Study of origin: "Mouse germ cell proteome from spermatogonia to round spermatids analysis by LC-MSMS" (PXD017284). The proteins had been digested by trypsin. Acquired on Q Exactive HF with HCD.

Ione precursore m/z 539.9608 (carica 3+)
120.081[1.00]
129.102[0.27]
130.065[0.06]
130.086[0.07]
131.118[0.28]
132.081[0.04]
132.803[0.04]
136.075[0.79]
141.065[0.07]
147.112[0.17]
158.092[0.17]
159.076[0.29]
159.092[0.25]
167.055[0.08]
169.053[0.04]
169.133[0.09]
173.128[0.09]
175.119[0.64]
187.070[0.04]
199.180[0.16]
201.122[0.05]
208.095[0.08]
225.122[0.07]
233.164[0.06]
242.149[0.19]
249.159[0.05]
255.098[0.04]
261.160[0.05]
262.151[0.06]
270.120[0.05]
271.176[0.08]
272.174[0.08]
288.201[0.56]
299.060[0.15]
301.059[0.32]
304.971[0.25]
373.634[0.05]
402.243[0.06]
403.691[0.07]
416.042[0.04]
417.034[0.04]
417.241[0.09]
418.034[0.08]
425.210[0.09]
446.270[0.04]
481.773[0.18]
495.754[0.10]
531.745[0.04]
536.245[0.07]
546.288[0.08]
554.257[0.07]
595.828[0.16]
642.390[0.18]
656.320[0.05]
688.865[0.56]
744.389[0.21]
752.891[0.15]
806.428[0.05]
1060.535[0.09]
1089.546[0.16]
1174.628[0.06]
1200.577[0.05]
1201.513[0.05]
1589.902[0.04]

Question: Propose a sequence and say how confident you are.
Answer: IQWIDRFIEELR [0.99]

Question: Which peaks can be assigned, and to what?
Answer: {"120.081": "immonium F", "158.092": "y1-NH3", "159.092": "immonium W", "175.119": "y1", "225.122": "b2-NH3", "233.164": "internal-FI-CO", "242.149": "b2", "261.160": "internal-FI", "271.176": "y2-NH3", "288.201": "y2", "417.241": "y3", "481.773": "y7(2+)", "546.288": "y4", "595.828": "y9(2+)", "688.865": "y10(2+)", "744.389": "y11-NH3(2+)", "752.891": "y11(2+)", "806.428": "y6", "1060.535": "y8-NH3"}

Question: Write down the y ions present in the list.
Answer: y1, y2, y3, y4, y6, y7, y9, y10 and y11.

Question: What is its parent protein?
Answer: Ubiquitin carboxyl-terminal hydrolase 9X (Usp9x, P70398), residues 549 to 560.

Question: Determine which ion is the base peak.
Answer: m/z 120.081 is assigned as immonium F, that is, the immonium ion of phenylalanine.

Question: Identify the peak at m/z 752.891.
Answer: The peak at m/z 752.891 is the ion y11(2+), which here means the last 11 residues (QWIDRFIEELR), charge 2+.